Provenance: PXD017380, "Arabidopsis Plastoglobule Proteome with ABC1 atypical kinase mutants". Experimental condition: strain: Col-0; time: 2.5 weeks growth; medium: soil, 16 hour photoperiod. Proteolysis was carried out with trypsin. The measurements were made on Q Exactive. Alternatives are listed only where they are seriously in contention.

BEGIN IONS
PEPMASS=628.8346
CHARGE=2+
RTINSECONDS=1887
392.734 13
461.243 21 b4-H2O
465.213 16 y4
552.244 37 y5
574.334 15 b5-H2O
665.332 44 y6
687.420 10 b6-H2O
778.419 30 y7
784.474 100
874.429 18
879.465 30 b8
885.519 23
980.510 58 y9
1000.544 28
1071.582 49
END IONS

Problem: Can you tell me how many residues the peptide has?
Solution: Residue count: 11.

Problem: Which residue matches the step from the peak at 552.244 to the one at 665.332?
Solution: The gap amounts to 113.088; the matching residue is leucine or isoleucine (L/I) at residue mass 113.084.

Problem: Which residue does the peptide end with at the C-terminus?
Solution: K = lysine.

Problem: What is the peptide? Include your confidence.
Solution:
  LYTTLISSC(cam)AK, 99%
Probable co-eluting peptide: LAADTPLLTGQR (2+), giving y7 784.474, y8 885.519, y9 1000.544, y10 1071.582